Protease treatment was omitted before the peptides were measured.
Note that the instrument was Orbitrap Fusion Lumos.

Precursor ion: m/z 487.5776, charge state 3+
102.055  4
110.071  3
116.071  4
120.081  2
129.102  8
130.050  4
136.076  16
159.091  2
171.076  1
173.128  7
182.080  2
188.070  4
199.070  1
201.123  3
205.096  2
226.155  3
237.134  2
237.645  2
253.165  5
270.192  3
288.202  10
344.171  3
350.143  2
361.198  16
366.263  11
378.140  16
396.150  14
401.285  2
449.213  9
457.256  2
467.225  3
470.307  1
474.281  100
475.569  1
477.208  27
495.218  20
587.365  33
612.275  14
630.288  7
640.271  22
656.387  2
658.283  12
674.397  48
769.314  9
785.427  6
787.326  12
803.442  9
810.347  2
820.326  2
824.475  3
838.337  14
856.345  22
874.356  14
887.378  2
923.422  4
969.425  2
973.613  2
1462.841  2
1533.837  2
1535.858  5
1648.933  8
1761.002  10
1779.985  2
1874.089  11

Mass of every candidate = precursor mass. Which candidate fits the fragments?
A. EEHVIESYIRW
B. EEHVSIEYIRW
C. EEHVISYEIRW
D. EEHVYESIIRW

Option: D; peptide: EEHVYESIIRW.

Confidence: confident
Fragment matches:
mz,ion
102.055,a(1)
110.071,Imm-H
136.076,Imm-Y
159.091,Imm-W
173.128,SI-CO internal
201.123,SI internal
205.096,y(1)
237.134,HV internal
237.645,y(3)++
270.192,IR internal
344.171,y(2)-NH3
361.198,y(2)
378.140,b(3)-H2O
396.150,b(3)
457.256,y(3)-NH3
467.225,a(4)
470.307,SIIR internal
474.281,y(3)
477.208,b(4)-H2O
495.218,b(4)
587.365,y(4)
630.288,a(5)
640.271,b(5)-H2O
656.387,y(5)-H2O
658.283,b(5)
674.397,y(5)
769.314,b(6)-H2O
785.427,y(6)-H2O
787.326,b(6)
803.442,y(6)
856.345,b(7)-H2O
874.356,b(7)
969.425,b(8)-H2O